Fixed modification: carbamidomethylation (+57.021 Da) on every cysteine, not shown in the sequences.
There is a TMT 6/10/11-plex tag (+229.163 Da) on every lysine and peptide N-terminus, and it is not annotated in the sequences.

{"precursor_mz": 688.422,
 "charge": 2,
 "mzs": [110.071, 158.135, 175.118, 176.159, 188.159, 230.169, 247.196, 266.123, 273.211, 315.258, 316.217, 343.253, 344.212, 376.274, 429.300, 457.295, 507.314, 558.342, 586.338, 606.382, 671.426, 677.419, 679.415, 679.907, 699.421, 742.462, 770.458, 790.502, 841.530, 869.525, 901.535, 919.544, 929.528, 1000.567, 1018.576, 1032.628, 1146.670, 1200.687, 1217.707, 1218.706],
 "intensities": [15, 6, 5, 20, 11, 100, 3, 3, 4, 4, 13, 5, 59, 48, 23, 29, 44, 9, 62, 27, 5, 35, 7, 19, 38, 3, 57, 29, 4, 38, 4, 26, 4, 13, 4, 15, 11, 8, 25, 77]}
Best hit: NIELAVMK
How sure: 99%
Other contenders: none found
Modified residues: only the fixed ones | Theoretical neutral mass: 1374.8311 Da | Explained intensity: 78% | Backbone bonds with an ion: 7 of 7 | Observed mass: 1374.829 Da | Order not fixed by the main ion series: none
Marked peaks: tag ion = 230.17; a1 = 316.22; b1 = 344.21; y1 = 376.27; a2 = 429.30; b2 = 457.30; y2 = 507.31; a3 = 558.34; b3 = 586.34; y3 = 606.38; a4 = 671.43; y4 = 677.42; p-H2O^2+ = 679.42; p-NH3^2+ = 679.91; b4 = 699.42; a5 = 742.46; b5 = 770.46; y5 = 790.50; a6 = 841.53; b6 = 869.53; y6-H2O = 901.54; y6 = 919.54; b7 = 1000.57; y7 = 1032.63

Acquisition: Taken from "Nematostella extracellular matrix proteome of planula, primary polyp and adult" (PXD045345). The sample was prepared from Nematostella vectensis. Sample details: material: decellularized mesoglea (extracellular matrix). The protein sample was treated with trypsin for digestion. The mass spectrometer used for acquisition was Q Exactive.